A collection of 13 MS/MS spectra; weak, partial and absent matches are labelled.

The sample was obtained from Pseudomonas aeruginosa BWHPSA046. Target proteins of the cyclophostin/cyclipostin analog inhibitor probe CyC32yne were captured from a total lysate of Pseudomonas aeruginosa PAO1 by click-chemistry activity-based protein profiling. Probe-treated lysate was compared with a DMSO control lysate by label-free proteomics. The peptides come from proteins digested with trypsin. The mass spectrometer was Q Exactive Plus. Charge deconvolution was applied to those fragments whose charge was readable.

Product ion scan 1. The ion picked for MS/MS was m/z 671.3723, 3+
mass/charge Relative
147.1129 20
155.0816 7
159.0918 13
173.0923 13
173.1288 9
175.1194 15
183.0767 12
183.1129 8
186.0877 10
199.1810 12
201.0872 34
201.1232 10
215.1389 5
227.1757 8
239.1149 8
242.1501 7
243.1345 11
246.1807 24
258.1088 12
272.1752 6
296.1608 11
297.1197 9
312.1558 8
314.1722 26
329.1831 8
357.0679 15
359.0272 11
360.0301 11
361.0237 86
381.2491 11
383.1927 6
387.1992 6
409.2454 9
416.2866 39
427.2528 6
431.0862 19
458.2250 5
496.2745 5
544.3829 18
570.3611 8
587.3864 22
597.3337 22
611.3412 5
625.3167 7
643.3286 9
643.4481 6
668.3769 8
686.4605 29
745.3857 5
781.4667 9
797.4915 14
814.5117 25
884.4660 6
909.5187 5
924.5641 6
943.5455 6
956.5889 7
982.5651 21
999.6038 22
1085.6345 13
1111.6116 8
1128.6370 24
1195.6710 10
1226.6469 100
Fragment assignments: 147.1129: y1, 246.1807: y2, 416.2866: y4, 587.3864: y5, 686.4605: y6, 814.5117: y7, 999.6038: y9, 1128.6370: y10, 201.0872: b2, 314.1722: b3, 427.2528: b4, 643.3286: b6, 884.4660: b8, 570.3611: y5-NH3, 797.4915: y7-NH3, 982.5651: y9-NH3, 1111.6116: y10-NH3, 183.0767: b2-H2O, 296.1608: b3-H2O, 409.2454: b4-H2O, 625.3167: b6-H2O, 173.0923: a2, 173.1288: SL-CO internal, 183.1129: SL-H2O internal, 186.0877: GQ internal, 199.1810: LL-CO internal, 201.1232: SL internal, 215.1389: LE-CO internal, 227.1757: LL internal, 242.1501: LQ internal, 243.1345: LE internal, 258.1088: QE internal, 329.1831: SLQ internal, 458.2250: ESLQ internal
Candidate sequences: {"EALLESLQEGQQVK(+43.01)GIVK": "high, 90%"}
Precursor error: +0.1 ppm
Neutral mass: 2011.095 Da

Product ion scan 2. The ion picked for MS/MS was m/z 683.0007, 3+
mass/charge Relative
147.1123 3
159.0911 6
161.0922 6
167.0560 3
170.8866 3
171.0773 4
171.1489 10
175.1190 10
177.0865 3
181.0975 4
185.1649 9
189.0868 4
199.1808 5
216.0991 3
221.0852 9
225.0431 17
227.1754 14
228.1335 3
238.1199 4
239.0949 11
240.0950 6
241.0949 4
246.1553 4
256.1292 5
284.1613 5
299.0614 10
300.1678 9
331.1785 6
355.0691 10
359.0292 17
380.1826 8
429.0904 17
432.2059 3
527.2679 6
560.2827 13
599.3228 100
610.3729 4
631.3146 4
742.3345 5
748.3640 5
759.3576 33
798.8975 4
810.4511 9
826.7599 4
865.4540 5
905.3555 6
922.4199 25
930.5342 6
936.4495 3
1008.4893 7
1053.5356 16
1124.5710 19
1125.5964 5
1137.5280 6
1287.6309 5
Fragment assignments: 175.1190: y1, 246.1553: y2, 599.3228: y5, 300.1678: y5 2+, 759.3576: y6, 380.1826: y6 2+, 922.4199: y7, 610.3729: b5, 810.4511: b7, 1053.5356: b9, 527.2679: b9 2+, 1124.5710: b10, 1287.6309: b11, 936.4495: b16 2+, 742.3345: y6-NH3, 185.1649: a2
Candidate sequences: {"LVLHFAEQDAYC(+57.02)PQQAR via the M+1 peak": "very high, 99%"}
Neutral mass: 2045.980 Da (M+1 peak)

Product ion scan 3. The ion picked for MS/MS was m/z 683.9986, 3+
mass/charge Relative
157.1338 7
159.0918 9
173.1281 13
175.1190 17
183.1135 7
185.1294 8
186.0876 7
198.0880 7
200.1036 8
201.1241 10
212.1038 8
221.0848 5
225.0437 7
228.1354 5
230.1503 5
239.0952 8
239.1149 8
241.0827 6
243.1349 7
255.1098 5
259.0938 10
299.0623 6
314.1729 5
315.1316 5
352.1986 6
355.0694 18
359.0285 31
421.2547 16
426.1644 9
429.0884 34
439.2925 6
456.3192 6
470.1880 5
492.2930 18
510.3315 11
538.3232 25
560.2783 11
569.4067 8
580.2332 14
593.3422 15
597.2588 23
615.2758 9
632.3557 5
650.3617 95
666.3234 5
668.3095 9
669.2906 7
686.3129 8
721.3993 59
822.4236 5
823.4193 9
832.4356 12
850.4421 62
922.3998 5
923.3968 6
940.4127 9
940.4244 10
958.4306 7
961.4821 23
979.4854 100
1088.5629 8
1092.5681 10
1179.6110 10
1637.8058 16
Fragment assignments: 175.1190: y1, 421.2547: y3, 492.2930: y4, 593.3422: y5, 650.3617: y6, 721.3993: y7, 850.4421: y8, 979.4854: y9, 1092.5681: y10, 1179.6110: y11, 615.2758: b5, 686.3129: b6, 958.4306: b9, 632.3557: y6-H2O, 352.1986: y7-H2O 2+, 832.4356: y8-H2O, 961.4821: y9-H2O, 426.1644: b4-H2O, 597.2588: b5-H2O, 669.2906: b6-NH3, 940.4127: b9-H2O, 173.1281: SI-CO internal, 183.1135: SI-H2O internal, 186.0876: GQ internal, 200.1036: AQ internal, 201.1241: SI internal, 241.0827: EE-H2O internal, 243.1349: IE internal, 259.0938: EE internal, 315.1316: DAQ internal
Candidate sequences: {"EDAQK(+43.01)AGQSIEEAGTAFVR": "high, 90%"}
Precursor error: -1.1 ppm
Neutral mass: 2048.974 Da

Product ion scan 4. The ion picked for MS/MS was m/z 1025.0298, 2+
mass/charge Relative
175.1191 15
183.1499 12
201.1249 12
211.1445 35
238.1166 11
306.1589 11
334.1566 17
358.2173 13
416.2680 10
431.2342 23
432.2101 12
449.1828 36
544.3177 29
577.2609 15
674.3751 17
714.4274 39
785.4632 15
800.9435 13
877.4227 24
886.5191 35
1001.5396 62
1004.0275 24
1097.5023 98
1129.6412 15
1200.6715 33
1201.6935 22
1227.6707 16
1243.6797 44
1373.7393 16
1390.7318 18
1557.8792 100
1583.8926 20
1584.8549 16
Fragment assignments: 175.1191: y1, 431.2342: y3, 544.3177: y4, 714.4274: y6, 785.4632: y7, 886.5191: y8, 1001.5396: y9, 1243.6797: y11, 1390.7318: y12, 800.9435: y14 2+, 334.1566: b2, 449.1828: b3, 877.4227: b7, 1373.7393: y12-NH3, 306.1589: a2, 183.1499: PL-CO internal, 211.1445: PL internal, 358.2173: PLF internal
Candidate sequences: {"FWDPLFAK(+43.01)DTAGLLQQR": "high, 85%"}
Precursor error: -1.4 ppm
Neutral mass: 2048.045 Da

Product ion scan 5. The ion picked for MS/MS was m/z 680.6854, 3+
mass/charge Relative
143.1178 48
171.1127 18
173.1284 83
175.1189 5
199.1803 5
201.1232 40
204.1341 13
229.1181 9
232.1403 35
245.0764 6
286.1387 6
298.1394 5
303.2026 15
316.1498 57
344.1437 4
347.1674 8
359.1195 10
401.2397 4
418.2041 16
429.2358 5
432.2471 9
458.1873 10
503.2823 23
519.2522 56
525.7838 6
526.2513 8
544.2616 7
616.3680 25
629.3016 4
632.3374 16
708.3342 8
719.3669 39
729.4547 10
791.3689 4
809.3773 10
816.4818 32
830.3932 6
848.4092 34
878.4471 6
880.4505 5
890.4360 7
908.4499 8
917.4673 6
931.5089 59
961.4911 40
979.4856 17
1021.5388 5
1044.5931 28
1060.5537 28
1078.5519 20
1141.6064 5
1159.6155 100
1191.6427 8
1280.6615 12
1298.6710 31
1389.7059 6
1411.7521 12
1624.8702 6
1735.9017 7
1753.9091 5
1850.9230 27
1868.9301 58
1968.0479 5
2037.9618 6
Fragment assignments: 175.1189: y1, 232.1403: y2, 347.1674: y3, 418.2041: y4, 519.2522: y5, 632.3374: y6, 719.3669: y7, 848.4092: y8, 961.4911: y9, 1060.5537: y10, 1298.6710: y12, 1411.7521: y13, 1624.8702: y15, 1753.9091: y16, 1868.9301: y17, 171.1127: b2, 286.1387: b3, 979.4856: b9, 1078.5519: b10, 1191.6427: b11, 830.3932: y8-H2O, 1280.6615: y12-H2O, 1735.9017: y16-H2O, 1850.9230: y17-H2O, 1389.7059: b13-H2O, 143.1178: a2, 173.1284: TV-CO internal, 201.1232: TV internal, 245.0764: DE internal, 344.1437: VDE internal, 359.1195: DEN internal, 429.2358: VIES internal, 458.1873: VDEN internal
Candidate sequences: {"AVDENVLHTVIESLTADGR via the M+1 peak": "very high, 99%"}
Neutral mass: 2039.034 Da (M+1 peak)

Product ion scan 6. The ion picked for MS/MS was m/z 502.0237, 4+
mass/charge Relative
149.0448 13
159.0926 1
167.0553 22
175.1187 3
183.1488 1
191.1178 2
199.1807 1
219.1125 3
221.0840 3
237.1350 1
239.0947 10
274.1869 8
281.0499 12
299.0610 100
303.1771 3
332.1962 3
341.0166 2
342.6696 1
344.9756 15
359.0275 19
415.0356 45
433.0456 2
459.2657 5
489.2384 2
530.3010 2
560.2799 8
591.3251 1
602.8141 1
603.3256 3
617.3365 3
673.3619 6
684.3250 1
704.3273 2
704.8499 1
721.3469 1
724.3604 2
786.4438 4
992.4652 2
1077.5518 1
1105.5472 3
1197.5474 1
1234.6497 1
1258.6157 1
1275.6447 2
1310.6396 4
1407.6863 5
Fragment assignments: 175.1187: y1, 303.1771: y2, 459.2657: y4, 530.3010: y5, 617.3365: y6, 237.1350: b2, 992.4652: b8, 1105.5472: b9, 602.8141: b10 2+, 1275.6447: b11, 1258.6157: b11-NH3, 1077.5518: a9
Candidate sequences: {"VHQGFDHK(+43.01)LVALSAGVQR": "very low, 35%"}
Neutral mass: 2004.066 Da

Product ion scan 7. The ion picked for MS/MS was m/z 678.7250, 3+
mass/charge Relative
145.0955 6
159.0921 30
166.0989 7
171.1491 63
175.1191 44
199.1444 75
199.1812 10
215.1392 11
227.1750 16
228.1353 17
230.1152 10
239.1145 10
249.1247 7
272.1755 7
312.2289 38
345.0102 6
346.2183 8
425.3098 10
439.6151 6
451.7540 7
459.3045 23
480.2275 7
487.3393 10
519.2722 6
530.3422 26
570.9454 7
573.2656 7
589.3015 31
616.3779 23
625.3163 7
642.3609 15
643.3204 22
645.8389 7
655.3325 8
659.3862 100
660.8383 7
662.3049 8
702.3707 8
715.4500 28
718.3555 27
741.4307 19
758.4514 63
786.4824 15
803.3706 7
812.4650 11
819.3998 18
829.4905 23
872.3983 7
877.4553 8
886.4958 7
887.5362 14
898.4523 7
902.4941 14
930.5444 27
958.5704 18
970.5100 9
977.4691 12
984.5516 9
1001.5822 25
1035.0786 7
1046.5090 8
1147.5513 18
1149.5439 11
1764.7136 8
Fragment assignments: 175.1191: y1, 346.2183: y2, 459.3045: y3, 530.3422: y4, 659.3862: y5, 758.4514: y6, 829.4905: y7, 930.5444: y8, 1001.5822: y9, 199.1444: b2, 312.2289: b3, 425.3098: b4, 642.3609: y5-NH3, 741.4307: y6-NH3, 812.4650: y7-NH3, 984.5516: y9-NH3, 902.4941: b9-H2O, 171.1491: a2, 199.1812: IL-CO internal, 215.1392: LT internal, 227.1750: IL internal
Candidate sequences: {"VVILTGYSSIATAVEAIK(+43.01)R": "high, 90%"}
Precursor error: +0.5 ppm
Neutral mass: 2033.153 Da

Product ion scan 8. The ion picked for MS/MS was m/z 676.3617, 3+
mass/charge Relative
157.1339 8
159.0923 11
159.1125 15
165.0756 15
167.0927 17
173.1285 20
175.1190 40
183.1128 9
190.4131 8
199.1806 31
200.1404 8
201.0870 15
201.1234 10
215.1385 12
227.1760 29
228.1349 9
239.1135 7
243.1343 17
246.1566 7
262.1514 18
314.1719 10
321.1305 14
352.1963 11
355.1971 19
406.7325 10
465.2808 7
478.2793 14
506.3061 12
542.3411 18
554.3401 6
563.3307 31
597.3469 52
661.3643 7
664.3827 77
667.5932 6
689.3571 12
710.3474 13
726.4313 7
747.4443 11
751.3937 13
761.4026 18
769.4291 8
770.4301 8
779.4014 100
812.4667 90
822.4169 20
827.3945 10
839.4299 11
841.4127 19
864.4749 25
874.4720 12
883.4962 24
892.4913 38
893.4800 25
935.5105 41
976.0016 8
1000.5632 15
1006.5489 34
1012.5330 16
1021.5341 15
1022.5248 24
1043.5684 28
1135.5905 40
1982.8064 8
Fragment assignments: 175.1190: y1, 246.1566: y2, 506.3061: y4, 563.3307: y5, 664.3827: y6, 779.4014: y7, 892.4913: y8, 1021.5341: y9, 227.1760: b2, 478.2793: b4, 864.4749: b8, 935.5105: b9, 1006.5489: b10, 1135.5905: b11, 874.4720: y8-H2O, 199.1806: a2, 201.0870: AE internal, 215.1385: EL-CO internal, 243.1343: EL internal, 314.1719: AEL internal, 893.4800: y8 13C
Candidate sequences: {"ILGH(+57.02)PAFAAAELDTGFIAR": "moderate, 70%"}
Neutral mass: 2026.063 Da

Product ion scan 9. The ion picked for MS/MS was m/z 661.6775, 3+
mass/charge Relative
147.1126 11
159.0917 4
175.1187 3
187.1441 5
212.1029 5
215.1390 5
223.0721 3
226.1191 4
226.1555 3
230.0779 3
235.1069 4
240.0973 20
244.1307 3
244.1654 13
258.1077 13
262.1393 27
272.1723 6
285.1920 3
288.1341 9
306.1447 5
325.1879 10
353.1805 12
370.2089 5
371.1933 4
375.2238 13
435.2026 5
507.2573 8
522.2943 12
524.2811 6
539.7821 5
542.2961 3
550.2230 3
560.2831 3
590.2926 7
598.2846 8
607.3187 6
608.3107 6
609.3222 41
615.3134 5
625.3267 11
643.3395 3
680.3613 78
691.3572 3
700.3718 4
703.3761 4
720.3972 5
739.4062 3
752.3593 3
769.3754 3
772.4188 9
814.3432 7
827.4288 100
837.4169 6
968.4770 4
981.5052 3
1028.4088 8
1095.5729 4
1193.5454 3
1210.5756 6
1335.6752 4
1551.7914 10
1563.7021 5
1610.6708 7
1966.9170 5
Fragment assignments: 147.1126: y1, 262.1393: y2, 375.2238: y3, 522.2943: y4, 609.3222: y5, 680.3613: y6, 827.4288: y7, 258.1077: b2, 371.1933: b3, 244.1307: y2-H2O, 240.0973: b2-H2O, 353.1805: b3-H2O, 235.1069: SF internal, 288.1341: FAS-H2O internal, 306.1447: FAS internal
Candidate sequences: {"EQIKC(+57.02)LNNRFASFIN(+0.98)K": "very high, 98%"}
Precursor error: +3.2 ppm
Neutral mass: 1982.011 Da

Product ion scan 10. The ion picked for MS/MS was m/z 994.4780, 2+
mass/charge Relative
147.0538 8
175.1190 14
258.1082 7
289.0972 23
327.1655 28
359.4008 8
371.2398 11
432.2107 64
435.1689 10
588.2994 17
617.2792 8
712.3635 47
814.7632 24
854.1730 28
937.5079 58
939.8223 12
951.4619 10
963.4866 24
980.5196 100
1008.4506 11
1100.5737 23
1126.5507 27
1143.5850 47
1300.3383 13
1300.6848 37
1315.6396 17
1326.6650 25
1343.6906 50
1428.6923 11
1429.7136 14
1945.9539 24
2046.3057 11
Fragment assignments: 175.1190: y1, 371.2398: y3, 712.3635: y6, 980.5196: y8, 1143.5850: y9, 1343.6906: y11, 258.1082: b3, 1008.4506: b9, 963.4866: y8-NH3, 1126.5507: y9-NH3, 1326.6650: y11-NH3, 289.0972: C(+57.02)Q internal
Candidate sequences: {"AGEC(+57.02)QVSLYPK(+43.01)PEDVPR": "low, 40%"}
Neutral mass: 1986.941 Da

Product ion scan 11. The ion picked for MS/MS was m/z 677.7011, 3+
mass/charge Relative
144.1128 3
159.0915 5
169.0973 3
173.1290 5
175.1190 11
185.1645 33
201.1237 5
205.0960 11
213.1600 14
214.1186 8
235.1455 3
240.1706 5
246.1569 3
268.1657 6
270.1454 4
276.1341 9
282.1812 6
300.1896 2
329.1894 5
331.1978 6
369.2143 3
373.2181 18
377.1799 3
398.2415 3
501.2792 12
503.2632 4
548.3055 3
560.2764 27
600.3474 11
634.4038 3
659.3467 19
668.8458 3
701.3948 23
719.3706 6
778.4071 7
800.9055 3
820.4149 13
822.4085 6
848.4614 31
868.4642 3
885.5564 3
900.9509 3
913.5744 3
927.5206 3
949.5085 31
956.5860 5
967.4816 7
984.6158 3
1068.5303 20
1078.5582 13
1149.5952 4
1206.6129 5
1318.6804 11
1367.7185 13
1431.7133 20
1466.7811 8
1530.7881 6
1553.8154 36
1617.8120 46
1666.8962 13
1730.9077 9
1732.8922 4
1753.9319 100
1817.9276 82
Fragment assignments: 175.1190: y1, 778.4071: y6, 659.3467: y12 2+, 1431.7133: y13, 1530.7881: y14, 1617.8120: y15, 1730.9077: y16, 1817.9276: y17, 213.1600: b2, 300.1896: b3, 1367.7185: y13-CH4SO, 1466.7811: y14-CH4SO, 1553.8154: y15-CH4SO, 800.9055: y15-NH3 2+, 1666.8962: y16-CH4SO, 1753.9319: y17-CH4SO, 900.9509: y17-NH3 2+, 282.1812: b3-H2O, 185.1645: a2
Candidate sequences: {"LVSLSVNSAGAPRPYPVM(+15.99)R via the M+1 peak": "moderate, 80%"}
Neutral mass: 2030.081 Da (M+1 peak)

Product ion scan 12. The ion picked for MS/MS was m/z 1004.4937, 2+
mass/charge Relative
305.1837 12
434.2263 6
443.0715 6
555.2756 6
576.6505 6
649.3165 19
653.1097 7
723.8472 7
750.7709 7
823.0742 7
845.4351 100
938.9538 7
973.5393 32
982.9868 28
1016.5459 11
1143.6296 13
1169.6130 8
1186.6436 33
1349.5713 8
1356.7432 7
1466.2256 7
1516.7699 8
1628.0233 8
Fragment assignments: 305.1837: y3, 434.2263: y4, 649.3165: y6, 845.4351: y8, 1016.5459: y9, 1186.6436: y11, 1356.7432: y13, 1516.7699: y14, 723.8472: b13 2+, 1169.6130: y11-NH3
Candidate sequences: {"FTENC(+57.02)GIGIK(+43.01)PVSQEGTK": "moderate, 75%"}
Neutral mass: 2006.973 Da

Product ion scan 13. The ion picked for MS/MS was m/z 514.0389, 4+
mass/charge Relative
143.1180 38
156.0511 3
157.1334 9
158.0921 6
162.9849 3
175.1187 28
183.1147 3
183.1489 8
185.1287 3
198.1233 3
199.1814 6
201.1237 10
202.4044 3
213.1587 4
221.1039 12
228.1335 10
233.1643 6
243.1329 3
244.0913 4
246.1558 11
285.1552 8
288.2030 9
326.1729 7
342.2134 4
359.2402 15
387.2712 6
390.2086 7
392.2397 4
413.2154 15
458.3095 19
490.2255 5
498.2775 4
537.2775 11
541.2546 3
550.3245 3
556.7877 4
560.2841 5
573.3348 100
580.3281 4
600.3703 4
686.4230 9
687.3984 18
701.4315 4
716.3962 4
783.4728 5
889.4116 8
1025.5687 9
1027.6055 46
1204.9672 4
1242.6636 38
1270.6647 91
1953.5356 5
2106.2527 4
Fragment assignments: 175.1187: y1, 246.1558: y2, 359.2402: y3, 458.3095: y4, 573.3348: y5, 686.4230: y6, 783.4728: y7, 392.2397: y7 2+, 285.1552: b2, 413.2154: b3, 1270.6647: b11, 158.0921: y1-NH3, 342.2134: y3-NH3, 143.1180: a1, 1242.6636: a11, 157.1334: LA-CO internal, 185.1287: LA internal, 213.1587: VI internal, 326.1729: PLD internal
Candidate sequences: {"(+57.02)-LNQILAHHTGQPLDVIAR": "moderate, 70%"}
Neutral mass: 2052.126 Da